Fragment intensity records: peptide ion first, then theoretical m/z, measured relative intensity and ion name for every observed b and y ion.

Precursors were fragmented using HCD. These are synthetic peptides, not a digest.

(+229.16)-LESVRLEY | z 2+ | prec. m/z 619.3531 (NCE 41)
• 895.452 / 25 (y7)
• 766.409 / 37 (y6)
• 679.377 / 7 (y5)
• 658.397 / 41 (b4)
• 580.309 / 7 (y4)
• 559.329 / 100 (b3)
• 528.816 / 10 (b7++)
• 472.297 / 45 (b2)
• 464.295 / 6 (b6++)
• 407.753 / 29 (b5++)
• 343.254 / 33 (b1)
• 182.081 / 19 (y1)

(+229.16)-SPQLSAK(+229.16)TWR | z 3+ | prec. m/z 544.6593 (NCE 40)
• 1315.768 / 4 (y9)
• 1218.716 / 6 (y8)
• 1090.657 / 16 (y7)
• 977.573 / 22 (y6)
• 890.541 / 8 (y5)
• 819.504 / 5 (y4)
• 813.467 / 8 (b6)
• 742.430 / 10 (b5)
• 729.429 / 20 (b9++)
• 658.388 / 100 (y9++)
• 655.398 / 16 (b4)
• 636.390 / 24 (b8++)
• 609.861 / 8 (y8++)
• 585.866 / 30 (b7++)
• 545.832 / 8 (y7++)
• 542.314 / 64 (b3)
• 489.290 / 9 (y6++)
• 462.246 / 9 (y3)
• 445.774 / 5 (y5++)
• 414.255 / 2 (b2)
• 410.256 / 2 (y4++)
• 361.198 / 11 (y2)
• 317.202 / 87 (b1)
• 175.119 / 77 (y1)

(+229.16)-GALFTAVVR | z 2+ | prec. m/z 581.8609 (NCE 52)
• 805.493 / 2 (y7)
• 790.466 / 10 (b6)
• 719.429 / 33 (b5)
• 692.409 / 4 (y6)
• 618.381 / 55 (b4)
• 545.341 / 4 (y5)
• 471.313 / 100 (b3)
• 444.293 / 6 (y4)
• 373.256 / 4 (y3)
• 358.229 / 72 (b2)
• 287.192 / 30 (b1)
• 274.187 / 10 (y2)
• 175.119 / 87 (y1)

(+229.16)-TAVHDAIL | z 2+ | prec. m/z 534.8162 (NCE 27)
• 824.446 / 2 (b6)
• 753.409 / 1 (b5)
• 638.382 / 2 (b4)
• 501.323 / 4 (b3)
• 469.269 / 30 (b7++)
• 412.727 / 100 (b6++)
• 377.208 / 36 (b5++)
• 319.695 / 4 (b4++)
• 245.186 / 2 (y2)

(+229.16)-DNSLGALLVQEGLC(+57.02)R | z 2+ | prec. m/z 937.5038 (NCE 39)
• 1699.889 / 3 (b14)
• 1529.810 / 19 (y14)
• 1426.774 / 3 (b12)
• 1415.767 / 11 (y13)
• 1369.752 / 4 (b11)
• 1328.735 / 11 (y12)
• 1240.710 / 6 (b10)
• 1215.651 / 38 (y11)
• 1158.630 / 10 (y10)
• 1112.651 / 20 (b9)
• 1087.593 / 14 (y9)
• 1013.583 / 45 (b8)
• 974.509 / 23 (y8)
• 900.499 / 75 (b7)
• 861.425 / 21 (y7)
• 787.415 / 84 (b6)
• 762.356 / 20 (y6)
• 716.378 / 49 (b5)
• 659.356 / 34 (b4)
• 634.298 / 16 (y5)
• 546.272 / 63 (b3)
• 505.255 / 100 (y4)
• 459.240 / 41 (b2)
• 448.234 / 3 (y3)
• 345.197 / 87 (b1)
• 335.150 / 14 (y2)
• 175.119 / 52 (y1)

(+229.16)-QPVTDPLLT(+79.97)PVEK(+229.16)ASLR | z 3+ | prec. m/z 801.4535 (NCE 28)
• 1128.694 / 4 (y8)
• 1114.621 / 1 (b16++)
• 1093.646 / 2 (b8)
• 1023.066 / 7 (y16++)
• 980.561 / 4 (b7)
• 816.968 / 44 (y12++)
• 770.425 / 52 (b5)
• 711.900 / 2 (y10++)
• 564.851 / 100 (y8++)
• 554.350 / 3 (b3)
• 466.790 / 3 (y6++)
• 446.272 / 1 (y4)
• 402.269 / 6 (y5++)
• 375.235 / 1 (y3)
• 358.229 / 23 (b1)
• 175.119 / 5 (y1)